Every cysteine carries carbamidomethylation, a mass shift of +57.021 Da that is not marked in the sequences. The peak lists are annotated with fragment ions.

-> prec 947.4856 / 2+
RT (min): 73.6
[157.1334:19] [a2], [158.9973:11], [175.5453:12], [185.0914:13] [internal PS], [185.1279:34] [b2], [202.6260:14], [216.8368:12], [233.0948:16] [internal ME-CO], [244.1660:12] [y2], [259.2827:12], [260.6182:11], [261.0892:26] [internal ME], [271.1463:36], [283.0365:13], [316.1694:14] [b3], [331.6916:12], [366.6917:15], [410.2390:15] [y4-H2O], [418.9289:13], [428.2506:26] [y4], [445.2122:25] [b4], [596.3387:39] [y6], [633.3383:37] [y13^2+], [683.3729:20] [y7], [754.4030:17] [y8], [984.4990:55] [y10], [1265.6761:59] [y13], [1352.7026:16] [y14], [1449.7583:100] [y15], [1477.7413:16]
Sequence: IAMEPSPALTEASPAPSPK
Match probability: 99%
Alternatives: none in contention
Mods: none
Formula: C83H136N20O28S
Calculated monoisotopic mass: 1892.9554 Da
Bond coverage: 11 of 18
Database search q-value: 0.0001
From protein: Ribosome binding protein 1a (RRBP1, A0A671YV38)
Location: 138-156

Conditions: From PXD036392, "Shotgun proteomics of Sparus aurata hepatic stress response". The sample material stems from Sparus aurata. Liver proteins extracted in urea/thiourea/CHAPS, cleaned up, SP3 digestion with Trypsin/LysC; 500 ng peptides on nanoLC (50 cm C18 EASY-Spray) coupled to Q Exactive, positive-mode DDA top-10 HCD, label-free. Recorded for this sample: material: liver; trial: net handling; time: 45 days. Proteins were cut into peptides with trypsin. Instrument of acquisition: Q Exactive.